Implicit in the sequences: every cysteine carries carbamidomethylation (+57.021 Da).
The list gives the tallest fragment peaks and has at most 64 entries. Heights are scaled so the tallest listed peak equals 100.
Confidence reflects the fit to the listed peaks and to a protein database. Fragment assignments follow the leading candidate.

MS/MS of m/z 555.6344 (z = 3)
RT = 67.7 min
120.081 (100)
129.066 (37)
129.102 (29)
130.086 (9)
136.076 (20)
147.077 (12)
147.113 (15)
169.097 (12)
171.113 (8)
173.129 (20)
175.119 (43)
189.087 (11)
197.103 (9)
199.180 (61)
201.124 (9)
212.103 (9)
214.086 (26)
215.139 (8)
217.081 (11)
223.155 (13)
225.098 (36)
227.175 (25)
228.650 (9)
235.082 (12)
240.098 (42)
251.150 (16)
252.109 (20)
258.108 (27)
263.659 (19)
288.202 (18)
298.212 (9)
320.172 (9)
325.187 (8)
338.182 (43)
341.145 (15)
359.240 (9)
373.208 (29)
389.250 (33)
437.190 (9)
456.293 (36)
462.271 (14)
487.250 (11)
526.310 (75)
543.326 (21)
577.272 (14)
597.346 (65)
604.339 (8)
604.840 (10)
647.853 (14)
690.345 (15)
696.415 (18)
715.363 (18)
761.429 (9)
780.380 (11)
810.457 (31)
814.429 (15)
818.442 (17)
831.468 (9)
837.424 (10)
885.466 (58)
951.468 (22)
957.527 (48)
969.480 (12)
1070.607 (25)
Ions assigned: y1 (175.119), y2 (288.202), y3 (389.250), y4 (526.310), y4^2 (263.659), y5 (597.346), y6 (696.415), y7 (810.457), y8 (957.527), y9 (1070.607), y10^2 (604.339), y11^2 (647.853), b2 (258.108), b8 (969.480), b2-H2O (240.098), b5-H2O (577.272), b7-H2O (837.424), b8-H2O (951.468), internal-VA (171.113), internal-IS-CO (173.129), internal-SH-CO (197.103), internal-IS (201.124), internal-TL (215.139), internal-HL-CO (223.155), internal-SH (225.098), internal-HL (251.150), internal-ISH-H2O (320.172), internal-ISH (338.182), imm F (120.081), y10^2 M+1 (604.840)
Top candidate: EQISHLFNVAHTLR
Probability: 99%
Runners-up: none in contention
Elemental formula: C74H117N23O21
Theoretical neutral mass: 1663.8794 Da
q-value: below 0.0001
Protein match: Multifunctional protein CAD (cad, A0A8C4HKD8)
Protein's organism: Dicentrarchus labrax
Measured neutral mass: 1663.881 Da
Order not shown by the fragments: E1-Q2
Likely interfering peptide: NHNAIDMKPQDPTAFSPLAR [z=4] - b2 (252.109), y3 (359.240), b4 (437.190), y4 (456.293), y5 (543.326), y7 (761.429)

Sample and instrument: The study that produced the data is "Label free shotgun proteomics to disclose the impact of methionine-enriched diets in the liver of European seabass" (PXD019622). Organism(s): Dicentrarchus labrax. Sample details: material: liver; time: 85 days of feeding. The enzyme used for digestion was trypsin. The peptides were measured on Q Exactive.